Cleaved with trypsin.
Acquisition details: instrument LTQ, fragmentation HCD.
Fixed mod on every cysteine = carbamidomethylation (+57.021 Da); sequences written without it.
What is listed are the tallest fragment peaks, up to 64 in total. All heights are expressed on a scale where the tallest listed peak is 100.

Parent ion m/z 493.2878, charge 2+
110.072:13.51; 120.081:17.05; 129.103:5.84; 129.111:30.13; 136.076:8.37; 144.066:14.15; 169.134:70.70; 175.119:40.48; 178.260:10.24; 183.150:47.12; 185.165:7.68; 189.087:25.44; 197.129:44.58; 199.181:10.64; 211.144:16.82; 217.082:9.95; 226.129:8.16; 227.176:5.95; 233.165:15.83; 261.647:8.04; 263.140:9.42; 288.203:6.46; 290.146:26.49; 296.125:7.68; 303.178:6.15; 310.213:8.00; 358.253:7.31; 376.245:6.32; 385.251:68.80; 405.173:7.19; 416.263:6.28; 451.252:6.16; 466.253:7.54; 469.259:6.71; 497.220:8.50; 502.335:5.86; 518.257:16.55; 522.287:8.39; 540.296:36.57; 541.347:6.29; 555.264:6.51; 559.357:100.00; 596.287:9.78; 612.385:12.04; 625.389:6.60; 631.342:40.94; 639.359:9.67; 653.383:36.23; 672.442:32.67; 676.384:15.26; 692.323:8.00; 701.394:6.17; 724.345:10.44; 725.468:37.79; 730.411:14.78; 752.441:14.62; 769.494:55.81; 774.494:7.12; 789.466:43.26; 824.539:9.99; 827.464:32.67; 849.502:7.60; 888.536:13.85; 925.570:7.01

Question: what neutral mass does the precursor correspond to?
Multiplying (m/z − 1.00728) by 2 gives a neutral mass of 984.561 Da.

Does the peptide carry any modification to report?
No reportable modification.

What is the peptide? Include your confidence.
1. DTPIGTIIR | high

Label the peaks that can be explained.
175.119 y1; 288.203 y2; 502.335 y4; 559.357 y5; 672.442 y6; 769.494 y7; 385.251 y7++; 217.082 b2; 541.347 y5-H2O; 376.245 y7-H2O++; 296.125 b3-H2O; 189.087 a2

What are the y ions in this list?
y1, y2, y4, y5, y6 and y7.